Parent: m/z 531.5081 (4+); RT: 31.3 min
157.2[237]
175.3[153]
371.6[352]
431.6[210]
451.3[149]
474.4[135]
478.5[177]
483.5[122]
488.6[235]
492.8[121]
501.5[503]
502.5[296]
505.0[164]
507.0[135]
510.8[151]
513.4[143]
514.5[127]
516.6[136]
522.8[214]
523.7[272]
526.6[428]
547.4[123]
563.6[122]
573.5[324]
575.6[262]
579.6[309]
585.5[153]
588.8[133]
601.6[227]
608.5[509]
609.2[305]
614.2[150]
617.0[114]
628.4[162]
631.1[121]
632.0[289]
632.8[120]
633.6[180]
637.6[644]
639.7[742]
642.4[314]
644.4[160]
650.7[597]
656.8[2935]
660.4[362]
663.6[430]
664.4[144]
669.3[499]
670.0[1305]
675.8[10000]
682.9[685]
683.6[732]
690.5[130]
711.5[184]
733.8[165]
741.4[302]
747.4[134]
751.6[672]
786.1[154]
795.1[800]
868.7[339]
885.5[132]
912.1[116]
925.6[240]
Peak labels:
y5: 573.5
y13++: 639.7
y21+++: 675.8
y15++: 751.6
y16++: 795.1
y17++: 868.7
Peptide matches:
1. VGGSSFSHSGASSPHPAAGNRR (near certain)
PTMs: none
Calculated mass: 2122.0053 Da
Precursor mass error: -0.9 ppm
Cleavages seen: 6 of 21
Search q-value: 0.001
Species: Pogona vitticeps
Order not shown by the fragments: G2-S5, H8-S9, G10-A17, A18-R22

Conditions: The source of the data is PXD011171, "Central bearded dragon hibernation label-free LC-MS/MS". Sample species: Pogona vitticeps. The peptides result from digestion with trypsin. The experiment used Orbitrap Fusion Lumos as its mass spectrometer. Fragment tolerance: 0.5 m/z.